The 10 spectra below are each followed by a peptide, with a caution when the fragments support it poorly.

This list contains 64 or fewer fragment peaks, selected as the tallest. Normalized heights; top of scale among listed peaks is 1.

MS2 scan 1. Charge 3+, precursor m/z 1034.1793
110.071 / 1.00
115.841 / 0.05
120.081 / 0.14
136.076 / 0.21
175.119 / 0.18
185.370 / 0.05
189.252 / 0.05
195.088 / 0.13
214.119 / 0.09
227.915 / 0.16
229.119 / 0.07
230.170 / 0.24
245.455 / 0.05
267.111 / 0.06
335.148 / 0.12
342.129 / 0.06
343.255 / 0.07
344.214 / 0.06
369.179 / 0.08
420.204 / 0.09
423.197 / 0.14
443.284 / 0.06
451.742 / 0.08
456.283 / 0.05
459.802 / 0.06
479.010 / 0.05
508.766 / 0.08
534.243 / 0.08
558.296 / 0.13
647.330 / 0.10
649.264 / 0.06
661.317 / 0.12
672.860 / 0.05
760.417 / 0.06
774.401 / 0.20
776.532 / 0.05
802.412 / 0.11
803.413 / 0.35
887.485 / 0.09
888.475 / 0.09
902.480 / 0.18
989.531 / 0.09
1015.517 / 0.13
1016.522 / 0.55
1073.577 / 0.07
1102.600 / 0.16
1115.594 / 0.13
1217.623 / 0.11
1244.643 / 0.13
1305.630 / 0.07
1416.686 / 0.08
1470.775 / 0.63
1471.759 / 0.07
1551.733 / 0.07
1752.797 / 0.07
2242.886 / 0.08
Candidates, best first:
  [TMT6plex]-GMENLLEVQ[Deamidated]VPEDVEQQLQQLDC[Carbamidomethyl]R, toss-up, 55%
  [TMT6plex]-GMENLLEVQVPEDVEQQLQQLDC[Carbamidomethyl]R with an M+1 precursor, long shot, 35%
From protein: Protein HGH1 homolog (HGH1, Q9BTY7) | Position in protein: 346-369 | Taxon: Homo sapiens | Observed mass: 3099.516 Da
Labelled peaks for the first candidate: y1 +R at 175.119, y2 +C[Carbamidomethyl] at 335.148, y11 at 1416.686, b4 at 661.317, b5 +L at 774.401, b6 +L at 887.485, b7 +E at 1016.522, b8 +V at 1115.594, b9 +Q[Deamidated] at 1244.643, PED internal at 342.129, intact tag at 230.170

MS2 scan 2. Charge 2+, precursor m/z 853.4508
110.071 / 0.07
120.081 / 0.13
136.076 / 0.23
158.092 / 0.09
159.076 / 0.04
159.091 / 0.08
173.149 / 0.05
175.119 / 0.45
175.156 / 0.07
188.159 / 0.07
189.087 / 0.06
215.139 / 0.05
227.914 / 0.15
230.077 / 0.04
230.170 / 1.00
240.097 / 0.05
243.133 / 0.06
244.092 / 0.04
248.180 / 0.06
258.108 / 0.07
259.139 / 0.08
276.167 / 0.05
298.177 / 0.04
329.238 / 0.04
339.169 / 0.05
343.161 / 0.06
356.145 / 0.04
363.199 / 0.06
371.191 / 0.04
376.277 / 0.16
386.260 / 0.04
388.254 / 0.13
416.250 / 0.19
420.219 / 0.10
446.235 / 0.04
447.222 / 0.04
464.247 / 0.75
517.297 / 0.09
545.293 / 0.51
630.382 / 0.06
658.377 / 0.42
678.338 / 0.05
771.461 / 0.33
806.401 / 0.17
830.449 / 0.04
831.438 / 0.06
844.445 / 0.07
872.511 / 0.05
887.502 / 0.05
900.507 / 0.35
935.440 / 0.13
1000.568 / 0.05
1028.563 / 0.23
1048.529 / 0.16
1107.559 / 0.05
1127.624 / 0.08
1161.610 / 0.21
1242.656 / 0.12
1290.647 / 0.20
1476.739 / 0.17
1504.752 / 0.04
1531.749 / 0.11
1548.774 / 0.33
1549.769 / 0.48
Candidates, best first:
  [TMT6plex]-WELLQ[Deamidated]QVDTSTR, near certain, 99%
Bond coverage: 11 of 11 | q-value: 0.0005 | From protein: Keratin, type II cytoskeletal 1 (KRT1, P04264) | Position in protein: 212-223 | Taxon: Homo sapiens | Observed mass: 1704.887 Da | Residues the ladder does not order: none
Labelled peaks: y1 +R at 175.119, y2 +T at 276.167, y3 +S at 363.199, y4 +T at 464.247, y6 +VD at 678.338, y7 +Q at 806.401, y8 +Q[Deamidated] at 935.440, y9 +L at 1048.529, y10 +L at 1161.610, y11 +E at 1290.647, b1 +[TMT6plex]-W at 416.250, b2 +E at 545.293, b3 +L at 658.377, b4 +L at 771.461, b5 +Q[Deamidated] at 900.507, b6 +Q at 1028.563, b7 +V at 1127.624, b8 +D at 1242.656, y1-NH3 at 158.092, y2-NH3 at 259.139, y4-H2O at 446.235, y4-NH3 at 447.222, a1 at 388.254, a2 at 517.297, a3 at 630.382, a5 at 872.511, a6 at 1000.568, parent-H2O++ at 844.445, TS internal at 189.087, EL-CO internal at 215.139, EL internal at 243.133, Q[Deamidated]Q internal at 258.108, QVD internal at 343.161, LQ[Deamidated]Q internal at 371.191, imm. W at 159.091, intact tag at 230.170

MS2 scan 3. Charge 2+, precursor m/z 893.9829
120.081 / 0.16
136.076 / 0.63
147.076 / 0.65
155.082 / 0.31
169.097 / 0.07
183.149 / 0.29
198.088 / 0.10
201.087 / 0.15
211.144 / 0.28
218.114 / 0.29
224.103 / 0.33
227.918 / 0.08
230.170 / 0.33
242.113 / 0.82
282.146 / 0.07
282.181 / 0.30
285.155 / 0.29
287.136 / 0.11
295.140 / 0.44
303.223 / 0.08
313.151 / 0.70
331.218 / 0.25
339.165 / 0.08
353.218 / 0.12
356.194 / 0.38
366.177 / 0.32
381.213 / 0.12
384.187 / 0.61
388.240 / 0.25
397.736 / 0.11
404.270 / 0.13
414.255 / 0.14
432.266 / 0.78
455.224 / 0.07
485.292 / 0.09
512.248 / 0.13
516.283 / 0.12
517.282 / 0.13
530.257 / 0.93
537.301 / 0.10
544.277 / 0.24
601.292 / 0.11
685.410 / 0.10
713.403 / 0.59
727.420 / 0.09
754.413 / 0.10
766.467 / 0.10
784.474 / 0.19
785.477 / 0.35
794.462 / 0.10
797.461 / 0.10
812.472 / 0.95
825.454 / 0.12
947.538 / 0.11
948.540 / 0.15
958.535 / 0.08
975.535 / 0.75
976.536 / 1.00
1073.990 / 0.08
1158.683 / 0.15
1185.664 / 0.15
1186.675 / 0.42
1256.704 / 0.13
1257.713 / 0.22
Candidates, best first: unidentified
Observed mass: 1785.951 Da

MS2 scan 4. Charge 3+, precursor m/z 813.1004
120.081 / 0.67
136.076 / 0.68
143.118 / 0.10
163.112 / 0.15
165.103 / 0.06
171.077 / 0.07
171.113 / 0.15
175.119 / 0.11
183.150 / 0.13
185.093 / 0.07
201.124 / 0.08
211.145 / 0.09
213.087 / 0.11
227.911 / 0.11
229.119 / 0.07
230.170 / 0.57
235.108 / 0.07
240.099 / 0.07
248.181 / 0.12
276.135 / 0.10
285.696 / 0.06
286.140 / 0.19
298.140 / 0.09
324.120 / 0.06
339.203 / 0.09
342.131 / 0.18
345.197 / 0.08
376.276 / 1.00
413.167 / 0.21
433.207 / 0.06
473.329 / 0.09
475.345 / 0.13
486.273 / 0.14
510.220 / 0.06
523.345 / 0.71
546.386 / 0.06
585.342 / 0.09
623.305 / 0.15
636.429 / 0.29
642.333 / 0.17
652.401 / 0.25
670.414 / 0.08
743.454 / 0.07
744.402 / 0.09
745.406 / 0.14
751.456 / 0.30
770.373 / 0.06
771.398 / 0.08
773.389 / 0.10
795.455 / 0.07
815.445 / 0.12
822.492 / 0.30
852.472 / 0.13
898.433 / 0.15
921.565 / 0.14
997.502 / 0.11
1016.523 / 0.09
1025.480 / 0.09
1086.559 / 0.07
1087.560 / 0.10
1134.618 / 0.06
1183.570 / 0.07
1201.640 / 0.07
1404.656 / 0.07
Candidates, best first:
  DPEAPIFQVADYGIVADLFK[TMT6plex], near certain, 99%
Bond coverage: 15 of 19 | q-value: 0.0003 | From protein: Electron transfer flavoprotein subunit alpha, mitochondrial (ETFA, P13804) | Position in protein: 302-321 | Taxon: Homo sapiens | Observed mass: 2436.279 Da | Residues the ladder does not order: D1-P2, A10-D11, Y12-I14
Labelled peaks: y1 +K[TMT6plex] at 376.276, y2 +F at 523.345, y3 +L at 636.429, y4 +D at 751.456, y5 +A at 822.492, y6 +V at 921.565, b2 +DP at 213.087, b3 +E at 342.131, b4 +A at 413.167, b5 +P at 510.220, b6 +I at 623.305, b7 +F at 770.373, b8 +Q at 898.433, b9 +V at 997.502, b11 +AD at 1183.570, b3-H2O at 324.120, a2 at 185.093, VA-CO internal at 143.118, VA internal at 171.113, PI-CO internal at 183.150, DL-CO internal at 201.124, PI internal at 211.145, DL internal at 229.119, FQ internal at 276.135, VAD internal at 286.140, PEA internal at 298.140, PIFQ internal at 486.273, PIFQV internal at 585.342, imm. F at 120.081, imm. Y at 136.076, intact tag at 230.170

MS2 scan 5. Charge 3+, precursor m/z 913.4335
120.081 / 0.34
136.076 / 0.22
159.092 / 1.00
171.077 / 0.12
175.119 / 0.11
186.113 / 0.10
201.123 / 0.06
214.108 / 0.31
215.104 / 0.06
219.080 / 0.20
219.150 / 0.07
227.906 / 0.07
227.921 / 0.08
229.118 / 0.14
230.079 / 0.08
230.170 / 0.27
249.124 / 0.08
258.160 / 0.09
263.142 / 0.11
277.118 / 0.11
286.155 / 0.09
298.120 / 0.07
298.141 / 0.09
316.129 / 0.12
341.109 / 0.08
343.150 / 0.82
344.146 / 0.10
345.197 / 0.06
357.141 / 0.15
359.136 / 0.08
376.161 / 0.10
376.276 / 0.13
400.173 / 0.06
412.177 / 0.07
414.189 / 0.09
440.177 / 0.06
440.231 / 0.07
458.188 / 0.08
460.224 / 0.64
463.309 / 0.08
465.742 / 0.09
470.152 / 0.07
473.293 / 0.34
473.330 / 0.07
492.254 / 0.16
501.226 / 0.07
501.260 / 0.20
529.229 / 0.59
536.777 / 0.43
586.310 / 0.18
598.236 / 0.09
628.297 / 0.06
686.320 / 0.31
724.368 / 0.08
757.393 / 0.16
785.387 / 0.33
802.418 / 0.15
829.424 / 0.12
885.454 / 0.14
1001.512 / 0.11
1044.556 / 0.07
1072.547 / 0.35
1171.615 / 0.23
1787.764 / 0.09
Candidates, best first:
  DK[TMT6plex]PSGDTAAVFEEGGDVDDLLDMI, very likely, 90%
Bond coverage: 8 of 23 | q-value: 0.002 | From protein: X-ray repair cross-complementing protein 5 (XRCC5, P13010) | Position in protein: 709-732 | Taxon: Homo sapiens | Observed mass: 2737.279 Da | Residues the ladder does not order: D1-K2, P3-D6, F11-E12, E13-D22, M23-I24
Labelled peaks: y2 +MI at 263.142, b2 +DK[TMT6plex] at 473.293, b6 at 829.424, b7++ +T at 465.742, b8 +A at 1001.512, b8++ at 501.260, b9 +A at 1072.547, b9++ at 536.777, b10 +V at 1171.615, b10++ at 586.310, b12++ +FE at 724.368, b8-H2O++ at 492.254, a9 at 1044.556, GGD internal at 230.079, DDL internal at 344.146, PSGD internal at 357.141, PSGDT internal at 458.188, PSGDTA internal at 529.229, imm. F at 120.081, intact tag at 230.170

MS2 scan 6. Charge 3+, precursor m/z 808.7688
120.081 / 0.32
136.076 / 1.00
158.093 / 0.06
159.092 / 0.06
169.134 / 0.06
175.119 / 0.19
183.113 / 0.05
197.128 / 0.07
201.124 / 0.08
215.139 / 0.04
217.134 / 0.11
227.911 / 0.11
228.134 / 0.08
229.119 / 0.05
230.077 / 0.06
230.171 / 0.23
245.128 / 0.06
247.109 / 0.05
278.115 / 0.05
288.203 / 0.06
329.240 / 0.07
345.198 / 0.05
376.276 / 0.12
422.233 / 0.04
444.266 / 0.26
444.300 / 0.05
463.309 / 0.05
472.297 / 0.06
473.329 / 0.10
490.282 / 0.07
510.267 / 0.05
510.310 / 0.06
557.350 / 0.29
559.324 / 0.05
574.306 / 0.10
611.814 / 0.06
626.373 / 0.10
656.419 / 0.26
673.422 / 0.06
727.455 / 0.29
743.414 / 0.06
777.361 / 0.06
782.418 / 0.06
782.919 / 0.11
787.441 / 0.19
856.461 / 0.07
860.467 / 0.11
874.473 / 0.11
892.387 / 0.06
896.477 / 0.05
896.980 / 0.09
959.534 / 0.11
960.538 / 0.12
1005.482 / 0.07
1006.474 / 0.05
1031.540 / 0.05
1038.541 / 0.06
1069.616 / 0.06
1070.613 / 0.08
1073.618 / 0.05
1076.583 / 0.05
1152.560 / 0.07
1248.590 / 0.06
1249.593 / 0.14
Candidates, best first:
  [TMT6plex]-EISLDSYNAQLVQLEAMLR with an M+2 precursor, near certain, 99%
Bond coverage: 9 of 18 | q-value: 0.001 | From protein: Centromere protein F (CENPF, P49454) | Position in protein: 1200-1218 | Taxon: Homo sapiens | Observed mass: 2423.285 Da (M+2 peak) | Residues the ladder does not order: E1-I2, L4-D5, Y7-L11, Q13-E15, A16-M17
Labelled peaks: y1 +R at 175.119, y2 +L at 288.203, y4 +AM at 490.282, y7 +QLE at 860.467, y8 +V at 959.534, b2 +[TMT6plex]-EI at 472.297, b3 +S at 559.324, b5 +LD at 787.441, b6 +S at 874.473, y1-NH3 at 158.093, b6-H2O at 856.461, a2 at 444.300, imm. Y at 136.076, intact tag at 230.171, y8 13C at 960.538

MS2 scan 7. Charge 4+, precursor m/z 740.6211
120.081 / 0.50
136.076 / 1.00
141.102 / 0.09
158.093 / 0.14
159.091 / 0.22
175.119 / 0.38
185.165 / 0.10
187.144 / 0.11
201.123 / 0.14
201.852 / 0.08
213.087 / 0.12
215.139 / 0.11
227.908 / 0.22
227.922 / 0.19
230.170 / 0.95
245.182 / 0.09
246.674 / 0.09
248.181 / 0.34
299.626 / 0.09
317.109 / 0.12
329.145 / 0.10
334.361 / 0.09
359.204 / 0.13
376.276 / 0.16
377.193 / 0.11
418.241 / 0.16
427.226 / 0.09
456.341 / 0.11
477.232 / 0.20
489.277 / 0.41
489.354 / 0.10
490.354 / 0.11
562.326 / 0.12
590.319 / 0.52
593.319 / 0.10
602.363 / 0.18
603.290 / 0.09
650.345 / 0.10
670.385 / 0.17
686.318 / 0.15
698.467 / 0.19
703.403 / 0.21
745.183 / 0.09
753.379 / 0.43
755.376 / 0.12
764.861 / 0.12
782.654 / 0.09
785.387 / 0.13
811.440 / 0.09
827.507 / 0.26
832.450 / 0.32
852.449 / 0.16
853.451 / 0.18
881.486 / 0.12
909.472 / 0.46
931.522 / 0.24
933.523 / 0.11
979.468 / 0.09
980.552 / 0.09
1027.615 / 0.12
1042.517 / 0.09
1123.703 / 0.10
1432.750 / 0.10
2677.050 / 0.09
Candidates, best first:
  [TMT6plex]-SC[Carbamidomethyl]LYVGMASDNVDAAELVETIAATAR with an M+3 precursor, very likely, 85%
  [TMT6plex]-SC[Carbamidomethyl]LYVGMASDN[Deamidated]VDAAELVETIAATAR with an M+2 precursor, long shot, 5%
Bond coverage: 12 of 25 | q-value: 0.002 | From protein: Pyridoxal-dependent decarboxylase domain-containing protein 1 (PDXDC1, Q6P996) | Position in protein: 572-597 | Taxon: Homo sapiens | Observed mass: 2958.455 Da (M+3 peak) | Residues the ladder does not order: S1-C2, M7-L17, A23-A25
Labelled peaks for the first candidate: y1 +R at 175.119, y4 +ATA at 418.241, y5 +A at 489.277, y6 +I at 602.363, y7 +T at 703.403, y8 +E at 832.450, y9 +V at 931.522, b2 +[TMT6plex]-SC[Carbamidomethyl] at 477.232, b3 +L at 590.319, b4 +Y at 753.379, b5 +V at 852.449, b6 +G at 909.472, y1-NH3 at 158.093, a3 at 562.326, TI-CO internal at 187.144, TI internal at 215.139, SDN internal at 317.109, DNV internal at 329.145, imm. Y at 136.076, intact tag at 230.170, b5 13C at 853.451

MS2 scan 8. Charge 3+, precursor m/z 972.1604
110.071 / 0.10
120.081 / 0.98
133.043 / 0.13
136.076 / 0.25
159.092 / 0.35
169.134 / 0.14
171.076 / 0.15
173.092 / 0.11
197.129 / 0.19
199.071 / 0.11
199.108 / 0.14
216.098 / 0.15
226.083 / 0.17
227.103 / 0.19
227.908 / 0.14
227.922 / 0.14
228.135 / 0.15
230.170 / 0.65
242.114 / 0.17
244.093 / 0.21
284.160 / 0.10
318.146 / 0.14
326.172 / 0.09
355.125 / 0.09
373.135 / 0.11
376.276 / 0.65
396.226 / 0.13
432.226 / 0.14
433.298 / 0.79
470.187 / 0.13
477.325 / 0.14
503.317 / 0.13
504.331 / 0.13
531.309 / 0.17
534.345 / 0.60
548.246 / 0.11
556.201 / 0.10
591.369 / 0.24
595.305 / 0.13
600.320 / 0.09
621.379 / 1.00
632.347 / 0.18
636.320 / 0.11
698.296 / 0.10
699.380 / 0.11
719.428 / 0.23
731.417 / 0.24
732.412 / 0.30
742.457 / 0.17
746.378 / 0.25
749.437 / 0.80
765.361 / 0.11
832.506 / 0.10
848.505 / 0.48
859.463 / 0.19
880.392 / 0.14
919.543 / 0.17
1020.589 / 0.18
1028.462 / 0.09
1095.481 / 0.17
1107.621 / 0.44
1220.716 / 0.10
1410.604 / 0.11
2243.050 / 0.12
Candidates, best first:
  ENENSSPVAGAFGVFSTISTAVQSTGK[TMT6plex], very likely, 90%
Bond coverage: 12 of 26 | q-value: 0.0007 | From protein: Protein FAM114A2 (FAM114A2, Q9NRY5) | Position in protein: 141-167 | Taxon: Homo sapiens | Observed mass: 2913.459 Da | Residues the ladder does not order: E1-N2, N4-T17
Labelled peaks: y1 +K[TMT6plex] at 376.276, y2 +G at 433.298, y3 +T at 534.345, y4 +S at 621.379, y5 +Q at 749.437, y6 +V at 848.505, y7 +A at 919.543, y8 +T at 1020.589, y9 +S at 1107.621, y10 +I at 1220.716, b2 +EN at 244.093, b3 +E at 373.135, y5-NH3 at 732.412, b2-H2O at 226.083, b3-H2O at 355.125, b5-H2O at 556.201, a2 at 216.098, PV-CO internal at 169.134, TA internal at 173.092, PV internal at 197.129, VQ internal at 228.135, SPV internal at 284.160, PVAGA internal at 396.226, imm. F at 120.081, intact tag at 230.170

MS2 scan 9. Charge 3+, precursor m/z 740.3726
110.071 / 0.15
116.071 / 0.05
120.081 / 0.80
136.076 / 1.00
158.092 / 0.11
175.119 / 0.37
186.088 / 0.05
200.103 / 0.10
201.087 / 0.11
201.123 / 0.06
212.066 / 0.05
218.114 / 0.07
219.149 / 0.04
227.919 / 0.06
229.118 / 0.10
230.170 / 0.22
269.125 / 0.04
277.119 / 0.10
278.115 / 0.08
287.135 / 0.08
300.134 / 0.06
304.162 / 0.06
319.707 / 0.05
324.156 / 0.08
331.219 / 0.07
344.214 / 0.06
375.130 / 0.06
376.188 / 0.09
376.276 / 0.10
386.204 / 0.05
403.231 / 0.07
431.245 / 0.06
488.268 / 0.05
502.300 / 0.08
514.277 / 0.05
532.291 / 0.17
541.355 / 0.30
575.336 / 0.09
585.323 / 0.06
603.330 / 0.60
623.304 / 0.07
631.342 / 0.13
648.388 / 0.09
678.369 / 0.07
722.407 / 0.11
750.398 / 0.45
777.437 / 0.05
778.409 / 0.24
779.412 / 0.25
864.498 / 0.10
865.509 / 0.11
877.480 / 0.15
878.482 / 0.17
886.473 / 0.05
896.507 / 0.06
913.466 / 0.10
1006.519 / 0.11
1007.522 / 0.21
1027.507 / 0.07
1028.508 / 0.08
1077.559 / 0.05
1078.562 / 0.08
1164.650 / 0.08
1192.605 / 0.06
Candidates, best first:
  [TMT6plex]-NSTAFYNNAEVFEVVER with an M+1 precursor, near certain, 99%
Bond coverage: 16 of 16 | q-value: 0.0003 | From protein: Probable helicase with zinc finger domain (HELZ, P42694) | Position in protein: 914-930 | Taxon: Homo sapiens | Observed mass: 2218.096 Da (M+1 peak) | Residues the ladder does not order: none
Labelled peaks: y1 +R at 175.119, y2 +E at 304.162, y3 +V at 403.231, y4 +V at 502.300, y5 +E at 631.342, y6 +F at 778.409, y7 +V at 877.480, y8 +E at 1006.519, y9 +A at 1077.559, b1 +[TMT6plex]-N at 344.214, b2 +S at 431.245, b3 +T at 532.291, b4 +A at 603.330, b5 +F at 750.398, b6 +Y at 913.466, b7 +N at 1027.507, y1-NH3 at 158.092, y2-NH3 at 287.135, y3-NH3 at 386.204, b3-H2O at 514.277, b4-H2O at 585.323, a4 at 575.336, a5 at 722.407, NA internal at 186.088, AE internal at 201.087, EV-CO internal at 201.123, EV internal at 229.118, FE internal at 277.119, YN internal at 278.115, EVF internal at 376.188, imm. F at 120.081, imm. Y at 136.076, intact tag at 230.170, y6 13C at 779.412, y7 13C at 878.482, y8 13C at 1007.522, b7 13C at 1028.508, y9 13C at 1078.562

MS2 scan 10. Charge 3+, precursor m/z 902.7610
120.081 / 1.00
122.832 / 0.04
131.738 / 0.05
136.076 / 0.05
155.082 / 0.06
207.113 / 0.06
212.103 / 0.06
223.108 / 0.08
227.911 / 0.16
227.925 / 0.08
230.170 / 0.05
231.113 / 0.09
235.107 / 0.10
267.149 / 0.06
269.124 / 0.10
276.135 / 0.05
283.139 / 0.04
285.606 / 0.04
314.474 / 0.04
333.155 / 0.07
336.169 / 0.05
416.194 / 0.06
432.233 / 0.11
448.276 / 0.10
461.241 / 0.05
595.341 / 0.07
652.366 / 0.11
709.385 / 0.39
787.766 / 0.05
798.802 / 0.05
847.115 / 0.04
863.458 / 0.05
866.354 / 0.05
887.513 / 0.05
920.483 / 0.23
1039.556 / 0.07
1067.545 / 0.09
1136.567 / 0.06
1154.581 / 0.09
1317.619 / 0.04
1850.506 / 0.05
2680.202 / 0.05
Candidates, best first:
  [TMT6plex]-AFFGGPGGFSFEASGPGNFFFQFG with an M+1 precursor, very likely, 90%
Bond coverage: 9 of 23 | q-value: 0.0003 | From protein: DnaJ homolog subfamily C member 7 (DNAJC7, Q99615) | Position in protein: 471-494 | Taxon: Homo sapiens | Observed mass: 2705.261 Da (M+1 peak) | Residues the ladder does not order: A1-F2, P6-G7, F11-Q22, F23-G24
Labelled peaks: y2 +FG at 223.108, b2 +[TMT6plex]-AF at 448.276, b3 +F at 595.341, b4 +G at 652.366, b5 +G at 709.385, b7 +PG at 863.458, b8 +G at 920.483, b9 +F at 1067.545, b10 +S at 1154.581, y3-H2O at 333.155, b10-H2O at 1136.567, a9 at 1039.556, GP internal at 155.082, FS-CO internal at 207.113, GGP internal at 212.103, FS internal at 235.107, PGN internal at 269.124, FQ internal at 276.135, PGNF internal at 416.194, imm. F at 120.081, intact tag at 230.170

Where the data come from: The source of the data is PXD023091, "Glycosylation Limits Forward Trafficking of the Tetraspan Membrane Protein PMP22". Organism: Homo sapiens. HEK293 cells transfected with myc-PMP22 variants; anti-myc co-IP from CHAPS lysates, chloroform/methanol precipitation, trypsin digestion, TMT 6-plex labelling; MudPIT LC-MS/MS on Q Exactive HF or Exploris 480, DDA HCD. Experimental condition: strain: HEK293; material: cell lysate; treatment: anti-myc co-immunoprecipitation (PMP22 bait); extract: anti-myc immunoprecipitate; method: TMT 6-plex, MudPIT LC-MS/MS. The proteins underwent trypsin digestion. Fragmentation type: HCD.